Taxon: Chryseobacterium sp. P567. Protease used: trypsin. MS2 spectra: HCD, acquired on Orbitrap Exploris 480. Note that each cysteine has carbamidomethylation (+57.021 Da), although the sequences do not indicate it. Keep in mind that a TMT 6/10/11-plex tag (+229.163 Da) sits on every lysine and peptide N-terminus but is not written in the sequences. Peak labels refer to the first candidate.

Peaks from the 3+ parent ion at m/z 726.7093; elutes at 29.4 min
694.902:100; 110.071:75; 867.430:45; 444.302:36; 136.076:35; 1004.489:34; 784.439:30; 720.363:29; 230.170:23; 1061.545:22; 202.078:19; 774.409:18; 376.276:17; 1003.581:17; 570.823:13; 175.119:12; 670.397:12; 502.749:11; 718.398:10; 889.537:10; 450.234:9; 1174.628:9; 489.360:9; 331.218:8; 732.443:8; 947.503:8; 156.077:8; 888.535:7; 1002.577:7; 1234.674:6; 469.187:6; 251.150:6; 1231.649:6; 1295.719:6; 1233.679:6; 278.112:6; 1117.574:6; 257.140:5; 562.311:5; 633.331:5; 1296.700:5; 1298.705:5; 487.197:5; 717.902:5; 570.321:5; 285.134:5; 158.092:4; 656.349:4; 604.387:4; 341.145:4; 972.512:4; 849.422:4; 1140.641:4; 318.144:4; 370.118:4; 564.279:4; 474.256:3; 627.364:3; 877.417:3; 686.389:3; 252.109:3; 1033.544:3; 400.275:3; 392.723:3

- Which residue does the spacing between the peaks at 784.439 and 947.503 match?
  Here the gap is 163.064, a match for tyrosine (Y) with its residue mass of 163.063.

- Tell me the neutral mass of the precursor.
  2177.106 Da, found by subtracting 1.00728 from the m/z and multiplying the difference by 3.

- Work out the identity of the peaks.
  175.119 = y1 +R, 633.331 = y6, 720.363 = y7 +S, 867.430 = y8 +F, 1004.489 = y9 +H, 502.749 = y9^2, 1117.574 = y10 +I, 331.218 = b1 +T, 444.302 = b2 +I, 670.397 = b4 +PE, 784.439 = b5 +N, 947.503 = b6 +Y, 1061.545 = b7 +N, 1174.628 = b8 +I, 656.349 = b9^2 +H, 158.092 = y1-17, 849.422 = y8-18, 251.150 = internal-IH, 257.140 = internal-HF-28, 278.112 = internal-NY, 285.134 = internal-HF, 341.145 = internal-PEN, 110.071 = imm(H), 136.076 = imm(Y), 230.170 = tag ion

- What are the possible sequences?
  TIPENYNIHFSNSSGIR, probability 0.99

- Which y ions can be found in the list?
  y1, y6, y7, y8, y9 and y10.

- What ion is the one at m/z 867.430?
  The ion at m/z 867.430 is y8, corresponding to the last 8 residues (FSNSSGIR), charge 1+.

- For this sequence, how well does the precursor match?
  The m/z calculates to 726.7096, so the error is -0.3 ppm.

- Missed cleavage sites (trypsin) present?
  No missed sites.